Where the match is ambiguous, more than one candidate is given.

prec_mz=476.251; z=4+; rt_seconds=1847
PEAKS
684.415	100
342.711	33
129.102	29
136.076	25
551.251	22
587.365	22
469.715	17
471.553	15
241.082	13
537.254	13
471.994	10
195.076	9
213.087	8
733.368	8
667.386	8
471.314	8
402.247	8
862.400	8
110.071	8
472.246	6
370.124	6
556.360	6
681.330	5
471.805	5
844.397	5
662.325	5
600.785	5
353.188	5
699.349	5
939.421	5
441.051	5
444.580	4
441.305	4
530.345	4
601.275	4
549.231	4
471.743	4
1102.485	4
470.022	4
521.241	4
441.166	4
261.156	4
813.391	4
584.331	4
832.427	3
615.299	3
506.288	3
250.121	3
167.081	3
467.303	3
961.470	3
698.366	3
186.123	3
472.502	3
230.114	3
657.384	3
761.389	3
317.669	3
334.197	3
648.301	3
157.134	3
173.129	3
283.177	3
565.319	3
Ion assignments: 684.42 (y6), 342.71 (y6++), 136.08 (imm. Y), 551.25 (b9-H2O++), 587.37 (y5), 469.72 (b8-H2O++), 241.08 (b2-NH3), 471.99 (precursor-NH3++++), 667.39 (y6-NH3), 402.25 (y3), 472.25 (precursor-NH3++++ 13C), 370.12 (b3-NH3), 600.79 (b10-H2O++), 939.42 (b8-NH3), 444.58 (y11+++), 530.35 (y4), 601.28 (b10-NH3++), 471.74 (precursor-H2O++++), 1102.49 (b9-NH3), 441.17 (b4-NH3), 186.12 (internal-GK), 472.50 (precursor-NH3++++ 13C2), 230.11 (a2), 334.20 (y6-NH3++), 283.18 (internal-PGK)
Call: QEEAIDRNYVPGKVRQ, 0.90
Formula: C81H132N26O27
Backbone bonds with an ion: 5 of 15
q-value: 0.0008
From protein: Sorting nexin-12 (SNX12, Q9UMY4)
Protein's organism: Homo sapiens
Observed mass: 1900.975 Da
Order not fixed by the main ion series: Q1-I5, D6-V10, V14-Q16

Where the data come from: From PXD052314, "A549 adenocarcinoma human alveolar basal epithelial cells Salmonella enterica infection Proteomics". The study's record names Escherichia coli and Homo sapiens. Sample details: strain: A549; material: cells. Take into account that no protease digestion was applied to these peptides. MS instrument: Orbitrap Exploris 480 | fragmentation: HCD.